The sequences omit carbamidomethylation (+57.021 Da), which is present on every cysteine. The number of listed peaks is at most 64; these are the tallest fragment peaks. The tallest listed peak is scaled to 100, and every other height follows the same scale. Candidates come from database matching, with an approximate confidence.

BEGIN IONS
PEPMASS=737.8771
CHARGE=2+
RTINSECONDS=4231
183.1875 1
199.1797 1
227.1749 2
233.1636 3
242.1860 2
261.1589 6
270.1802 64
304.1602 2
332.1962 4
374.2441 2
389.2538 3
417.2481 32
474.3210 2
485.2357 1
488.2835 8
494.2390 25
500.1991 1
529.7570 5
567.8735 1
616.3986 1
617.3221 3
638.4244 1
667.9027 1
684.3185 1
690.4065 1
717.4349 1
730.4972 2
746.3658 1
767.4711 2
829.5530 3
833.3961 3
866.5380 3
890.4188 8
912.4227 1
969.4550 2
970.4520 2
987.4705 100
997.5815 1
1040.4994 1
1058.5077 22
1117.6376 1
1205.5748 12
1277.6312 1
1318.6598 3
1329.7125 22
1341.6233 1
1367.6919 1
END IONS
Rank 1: (+43.01)-ILFAPGSEEAIER, confident
PTMs: carbamylation on the N-terminus; Molecular formula: C65H103N17O22; Precursor error: -4.5 ppm; Share of listed intensity explained: 85%; Bond coverage: 11 of 12; Protein match: Kinesin-like protein KIF1A (KIF1A, Q12756); Location: 424-436
Assigned peaks: internal-LF-CO at 233.1636; a2 at 242.1860; internal-LF at 261.1589; b2 at 270.1802; y2 at 304.1602; internal-LFA at 332.1962; a3 at 389.2538; b3 at 417.2481; y9-H2O++ at 485.2357; b4 at 488.2835; y9++ at 494.2390; internal-PGSEE at 500.1991; y10++ at 529.7570; y5 at 617.3221; y6 at 746.3658; y7 at 833.3961; y8 at 890.4188; b9-H2O at 969.4550; y9-NH3 at 970.4520; b9 at 987.4705; b10-H2O at 1040.4994; b10 at 1058.5077; y11 at 1205.5748; y12 at 1318.6598

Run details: Source species: Homo sapiens. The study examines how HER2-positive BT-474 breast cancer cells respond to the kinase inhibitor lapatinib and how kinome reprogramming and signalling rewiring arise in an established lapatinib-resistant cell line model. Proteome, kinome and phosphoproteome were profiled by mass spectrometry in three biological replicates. Conditions of this sample: strain: BT-474; material: cultured breast cancer cells; extract: full proteome, hydrophilic strong anion exchange fractionation; fraction: 15. The protein sample was treated with trypsin for digestion. The fragments were produced by HCD.